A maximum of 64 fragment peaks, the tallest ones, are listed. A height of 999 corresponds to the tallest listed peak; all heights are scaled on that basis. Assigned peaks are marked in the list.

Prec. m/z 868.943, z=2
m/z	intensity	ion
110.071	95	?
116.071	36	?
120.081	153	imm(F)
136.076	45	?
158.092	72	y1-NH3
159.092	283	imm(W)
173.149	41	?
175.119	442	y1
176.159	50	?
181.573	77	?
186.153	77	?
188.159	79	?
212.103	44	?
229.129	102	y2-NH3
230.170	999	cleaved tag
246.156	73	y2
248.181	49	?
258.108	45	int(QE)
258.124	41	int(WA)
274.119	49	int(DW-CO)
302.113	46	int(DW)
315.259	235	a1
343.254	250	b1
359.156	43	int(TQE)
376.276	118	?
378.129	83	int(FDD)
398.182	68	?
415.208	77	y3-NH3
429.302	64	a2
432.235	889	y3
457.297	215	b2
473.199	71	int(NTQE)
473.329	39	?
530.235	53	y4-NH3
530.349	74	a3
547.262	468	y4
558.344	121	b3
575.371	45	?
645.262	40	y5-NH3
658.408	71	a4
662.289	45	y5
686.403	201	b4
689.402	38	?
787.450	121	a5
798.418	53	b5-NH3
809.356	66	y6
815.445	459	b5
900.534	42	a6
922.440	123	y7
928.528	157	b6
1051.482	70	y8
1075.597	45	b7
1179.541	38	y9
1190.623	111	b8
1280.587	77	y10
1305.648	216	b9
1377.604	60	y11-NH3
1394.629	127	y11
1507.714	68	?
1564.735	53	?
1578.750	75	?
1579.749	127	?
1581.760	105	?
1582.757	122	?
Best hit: (+229.16)-LNTQEIFDDWAR (prob. 99%)
Molecular formula: C75[13C]4H118N19[15N]O24
Matched intensity: 83%
Protein: Cytoplasmic dynein 1 heavy chain 1 (Dync1h1, Q9JHU4)
Protein's organism: Mus musculus

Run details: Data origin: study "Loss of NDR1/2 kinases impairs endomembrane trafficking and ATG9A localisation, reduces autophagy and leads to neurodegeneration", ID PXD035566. Biological source: Mus musculus. The protease used was trypsin. The spectra come from Orbitrap Eclipse, and fragmentation was by HCD.